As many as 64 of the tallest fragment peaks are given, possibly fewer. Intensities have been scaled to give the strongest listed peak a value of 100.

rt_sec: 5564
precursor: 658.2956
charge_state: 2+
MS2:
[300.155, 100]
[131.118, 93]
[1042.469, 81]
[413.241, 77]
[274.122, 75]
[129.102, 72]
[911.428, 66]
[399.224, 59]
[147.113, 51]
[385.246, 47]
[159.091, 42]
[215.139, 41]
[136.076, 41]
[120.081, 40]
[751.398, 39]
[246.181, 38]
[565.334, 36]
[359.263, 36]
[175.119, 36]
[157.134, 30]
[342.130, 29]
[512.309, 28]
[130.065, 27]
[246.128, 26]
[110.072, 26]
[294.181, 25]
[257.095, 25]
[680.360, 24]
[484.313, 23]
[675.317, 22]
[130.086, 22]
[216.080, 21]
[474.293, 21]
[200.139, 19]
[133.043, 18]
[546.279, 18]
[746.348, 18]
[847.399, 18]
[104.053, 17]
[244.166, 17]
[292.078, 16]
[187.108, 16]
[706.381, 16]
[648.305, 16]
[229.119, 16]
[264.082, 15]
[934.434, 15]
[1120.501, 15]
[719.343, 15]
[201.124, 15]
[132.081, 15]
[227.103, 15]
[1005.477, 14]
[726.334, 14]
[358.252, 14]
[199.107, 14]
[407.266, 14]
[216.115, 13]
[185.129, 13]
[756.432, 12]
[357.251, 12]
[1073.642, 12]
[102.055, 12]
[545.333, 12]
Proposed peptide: LC(cam)MC(cam)ADGTLFK
Confidence: very high
Competing matches: nothing close
PTMs: carbamidomethylation on C2 and carbamidomethylation on C4
Theoretical neutral mass: 1314.5771 Da
Precursor mass error: -0.3 ppm
Share of listed intensity explained: 32%
Stretches of unproven order: L1-C2, G7-T8
Peak identities: y1 147.113; y2 294.181; y3 407.266; y5 565.334; y6 680.360; y7 751.398; y8 911.428; y9 1042.469; b2 274.122; y1-H2O 129.102; y1-NH3 130.086; a2 246.128; Imm-M 104.053; Imm-F 120.081; Imm-C(cam) 133.043

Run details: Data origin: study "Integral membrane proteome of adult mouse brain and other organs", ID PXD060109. This sample is of Mus musculus origin. Conditions of this sample: genotype: wild type; material: heart; extract: integral membrane fraction (carbonate-extracted); time: adult. Digest: trypsin.